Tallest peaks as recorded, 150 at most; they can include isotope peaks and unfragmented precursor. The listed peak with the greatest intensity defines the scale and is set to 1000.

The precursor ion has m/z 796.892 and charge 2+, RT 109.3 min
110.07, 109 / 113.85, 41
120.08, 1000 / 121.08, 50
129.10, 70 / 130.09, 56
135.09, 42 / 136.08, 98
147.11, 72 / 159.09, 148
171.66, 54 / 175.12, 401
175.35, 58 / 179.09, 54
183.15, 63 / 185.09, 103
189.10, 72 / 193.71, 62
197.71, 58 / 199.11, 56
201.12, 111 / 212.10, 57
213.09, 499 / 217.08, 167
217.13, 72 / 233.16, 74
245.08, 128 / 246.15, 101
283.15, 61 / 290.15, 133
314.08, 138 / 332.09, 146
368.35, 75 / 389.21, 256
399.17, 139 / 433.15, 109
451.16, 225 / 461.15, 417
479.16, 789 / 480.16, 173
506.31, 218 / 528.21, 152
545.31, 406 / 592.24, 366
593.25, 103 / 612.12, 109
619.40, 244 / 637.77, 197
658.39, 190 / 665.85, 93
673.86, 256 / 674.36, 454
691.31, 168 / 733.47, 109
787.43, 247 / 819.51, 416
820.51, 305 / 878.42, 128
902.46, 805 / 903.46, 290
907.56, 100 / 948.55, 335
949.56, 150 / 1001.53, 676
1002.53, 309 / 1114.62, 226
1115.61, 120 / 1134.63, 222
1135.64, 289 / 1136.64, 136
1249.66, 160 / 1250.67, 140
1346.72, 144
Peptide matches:
- C[+39.9949]TSFLVDELGVVDR | medium
Measured neutral mass: 1591.769 Da
Peak identities: 175.12: y1 +R, 290.15: y2 +D, 389.21: y3 +V, 545.31: y5 +GV, 658.39: y6 +L, 787.43: y7 +E, 902.46: y8 +D, 1001.53: y9 +V, 1114.62: y10 +L, 332.09: b3 +C[+39.9949]TS, 479.16: b4 +F, 592.24: b5 +L, 691.31: b6 +V, 314.08: b3-H2O, 461.15: b4-H2O, 451.16: a4, 217.08: DE-CO internal, 245.08: DE internal, 120.08: immonium F, 121.08: immonium F iso1, 480.16: b4 iso1, 593.25: b5 iso1, 903.46: y8 iso1, 1002.53: y9 iso1, 1115.61: y10 iso1

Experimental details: The sample under study is from Mus musculus. The study tests a simple gas-curtain device (NanoBlow) that keeps contaminant ions out of the mass spectrometer inlet during nanoLC-MS. A mouse brain tryptic digest was injected repeatedly at two peptide loads to follow contaminant build-up and peptide identifications over many injections. Protease used: trypsin. Instrument: Q Exactive, HCD.